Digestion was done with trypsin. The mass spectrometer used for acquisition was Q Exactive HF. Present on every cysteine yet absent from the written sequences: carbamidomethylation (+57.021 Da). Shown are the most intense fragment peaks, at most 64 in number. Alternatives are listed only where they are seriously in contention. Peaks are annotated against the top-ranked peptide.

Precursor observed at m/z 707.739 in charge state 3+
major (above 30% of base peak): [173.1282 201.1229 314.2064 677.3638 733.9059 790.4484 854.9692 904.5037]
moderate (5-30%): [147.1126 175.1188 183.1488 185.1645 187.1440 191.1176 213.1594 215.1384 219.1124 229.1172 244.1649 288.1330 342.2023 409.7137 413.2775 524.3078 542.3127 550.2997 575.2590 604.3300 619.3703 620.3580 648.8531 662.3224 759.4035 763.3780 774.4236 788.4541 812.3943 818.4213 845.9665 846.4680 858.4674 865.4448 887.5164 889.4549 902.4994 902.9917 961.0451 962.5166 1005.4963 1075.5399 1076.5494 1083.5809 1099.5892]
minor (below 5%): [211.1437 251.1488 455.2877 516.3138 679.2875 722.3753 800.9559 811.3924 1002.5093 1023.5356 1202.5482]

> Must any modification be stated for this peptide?
Modifications to report: none.

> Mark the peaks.
m/z 173.1282: a2
m/z 175.1188: y1
m/z 185.1645: internal LV-CO
m/z 201.1229: b2
m/z 213.1594: internal LV
m/z 229.1172: internal VE
m/z 314.2064: b3
m/z 342.2023: internal LVE
m/z 413.2775: b4
m/z 455.2877: internal LLVE
m/z 516.3138: y4
m/z 524.3078: b5-H2O
m/z 542.3127: b5
m/z 648.8531: y11++
m/z 677.3638: y12++
m/z 733.9059: y13++
m/z 759.4035: y6
m/z 790.4484: y14++
m/z 845.9665: y15-H2O++
m/z 846.4680: y15-H2O++ iso1
m/z 854.9692: y15++
m/z 858.4674: y7
m/z 904.5037: y16++
m/z 961.0451: y17++
m/z 1083.5809: y9

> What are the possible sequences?
SLLVELLGGRPQVNEEVLR - confident

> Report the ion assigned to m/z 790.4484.
Peak at m/z 790.4484, assigned y14++: the last 14 residues (LLGGRPQVNEEVLR), charge 2+.

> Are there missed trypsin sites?
None present.

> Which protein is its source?
Eukaryotic translation initiation factor 3 subunit K (100117980, A0A7M7G7D7), residues 154 to 172.

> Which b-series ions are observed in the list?
b2, b3, b4 and b5.